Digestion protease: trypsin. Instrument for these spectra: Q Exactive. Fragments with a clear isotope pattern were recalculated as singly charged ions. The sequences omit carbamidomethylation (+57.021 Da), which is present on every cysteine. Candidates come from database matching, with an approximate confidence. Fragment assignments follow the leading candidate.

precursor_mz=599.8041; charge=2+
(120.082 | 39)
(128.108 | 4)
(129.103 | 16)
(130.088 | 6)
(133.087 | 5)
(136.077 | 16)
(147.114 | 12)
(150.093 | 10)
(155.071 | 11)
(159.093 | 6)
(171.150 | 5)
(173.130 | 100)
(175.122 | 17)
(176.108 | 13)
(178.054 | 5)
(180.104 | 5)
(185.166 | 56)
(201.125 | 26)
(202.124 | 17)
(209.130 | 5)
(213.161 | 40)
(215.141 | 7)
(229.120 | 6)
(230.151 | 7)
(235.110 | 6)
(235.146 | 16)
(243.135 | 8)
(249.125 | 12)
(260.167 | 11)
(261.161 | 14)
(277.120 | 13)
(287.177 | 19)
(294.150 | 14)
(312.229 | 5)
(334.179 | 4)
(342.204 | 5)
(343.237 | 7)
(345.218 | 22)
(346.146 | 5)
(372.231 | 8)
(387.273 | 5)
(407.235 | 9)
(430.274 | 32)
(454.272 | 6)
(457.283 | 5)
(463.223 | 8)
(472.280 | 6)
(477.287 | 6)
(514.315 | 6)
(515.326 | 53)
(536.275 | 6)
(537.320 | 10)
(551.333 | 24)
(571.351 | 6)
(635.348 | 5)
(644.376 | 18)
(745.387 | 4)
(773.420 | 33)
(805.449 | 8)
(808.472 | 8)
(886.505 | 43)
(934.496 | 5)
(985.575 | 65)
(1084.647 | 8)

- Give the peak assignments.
  120.082 (imm F); 129.103 (y1-H2O); 130.088 (y1-NH3); 147.114 (y1); 173.130 (a2); 201.125 (b2); 230.151 (y2-CH4SO); 277.120 (y2-NH3); 294.150 (y2); 334.179 (int SFV); 342.204 (int VEL); 343.237 (y3-CH4SO); 407.235 (y3); 463.223 (int ESFV); 472.280 (y4-CH4SO); 536.275 (y4); 571.351 (y5-CH4SO); 635.348 (y5); 805.449 (y7-CH4SO); 934.496 (y8-CH4SO)

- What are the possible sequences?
  SLESFVELM[Oxidation]K [confident, 99%]

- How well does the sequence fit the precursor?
  The calculated m/z comes out at 599.8048, for an error of -1.2 ppm.

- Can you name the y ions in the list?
  y1, y2, y3, y4 and y5.